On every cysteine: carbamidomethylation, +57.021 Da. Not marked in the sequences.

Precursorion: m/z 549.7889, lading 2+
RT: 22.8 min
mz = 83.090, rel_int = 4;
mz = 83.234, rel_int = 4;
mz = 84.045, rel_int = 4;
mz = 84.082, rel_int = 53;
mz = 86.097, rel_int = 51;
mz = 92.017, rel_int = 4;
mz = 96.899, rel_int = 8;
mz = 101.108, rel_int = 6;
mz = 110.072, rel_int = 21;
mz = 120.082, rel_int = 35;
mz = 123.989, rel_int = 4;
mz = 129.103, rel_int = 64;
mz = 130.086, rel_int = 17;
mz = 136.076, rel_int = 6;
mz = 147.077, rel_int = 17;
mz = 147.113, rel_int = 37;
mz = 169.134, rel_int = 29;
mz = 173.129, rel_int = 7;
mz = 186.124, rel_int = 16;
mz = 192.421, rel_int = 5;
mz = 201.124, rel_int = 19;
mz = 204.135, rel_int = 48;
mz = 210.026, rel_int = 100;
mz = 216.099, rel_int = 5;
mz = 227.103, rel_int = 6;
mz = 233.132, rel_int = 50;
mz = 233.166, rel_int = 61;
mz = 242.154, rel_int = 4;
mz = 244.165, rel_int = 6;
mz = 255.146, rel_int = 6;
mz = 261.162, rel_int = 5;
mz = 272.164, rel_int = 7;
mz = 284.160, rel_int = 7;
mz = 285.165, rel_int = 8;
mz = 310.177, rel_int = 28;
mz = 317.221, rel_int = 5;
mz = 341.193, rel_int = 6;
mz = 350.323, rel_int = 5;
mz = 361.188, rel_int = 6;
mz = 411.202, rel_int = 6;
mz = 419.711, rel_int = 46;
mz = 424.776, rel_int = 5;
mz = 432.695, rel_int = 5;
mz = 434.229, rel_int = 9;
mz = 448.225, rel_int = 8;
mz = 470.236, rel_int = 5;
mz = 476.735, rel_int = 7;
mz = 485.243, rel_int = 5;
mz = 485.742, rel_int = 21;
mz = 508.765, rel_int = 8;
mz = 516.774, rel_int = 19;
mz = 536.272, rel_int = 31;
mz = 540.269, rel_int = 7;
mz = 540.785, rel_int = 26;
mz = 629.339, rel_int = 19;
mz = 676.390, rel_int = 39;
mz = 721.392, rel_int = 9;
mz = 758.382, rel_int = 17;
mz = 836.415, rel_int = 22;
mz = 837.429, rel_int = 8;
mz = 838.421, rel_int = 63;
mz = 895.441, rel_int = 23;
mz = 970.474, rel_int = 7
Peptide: LFPRDEHGK
Estimated confidence: 99%
Molecular formula: C49H75N15O14
Monoisotopic mass: 1097.5618 Da
Precursor mass error: +1.3 ppm
Intensity explained: 54%
Backbone bonds with an ion: 5 of 8
Species: Mus musculus
Measured neutral mass: 1097.563 Da
Peak labels: E-18 immonium at 84.045 | K-17 immonium at 84.082 | L/I immonium at 86.097 | K immonium at 101.108 | H immonium at 110.072 | F immonium at 120.082 | y1-18 at 129.103 | y1-17 at 130.086 | y1 at 147.113 | y2-18 at 186.124 | y2 at 204.135 | a2 at 233.166 | b2 at 261.162 | y3 at 341.193 | y7-17^2 at 411.202 | y7^2 at 419.711 | b7^2 at 448.225 | y4 at 470.236 | b8^2 at 476.735 | p-18^2 at 540.785 | b5 at 629.339 | b6 at 758.382 | y7 at 838.421 | b7 at 895.441

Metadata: Sample from Mus musculus. Recorded for this sample: material: primary hepatocytes; genotype: liver-specific Cluh knockout. Proteolysis was carried out with trypsin. Acquired on Q Exactive with HCD.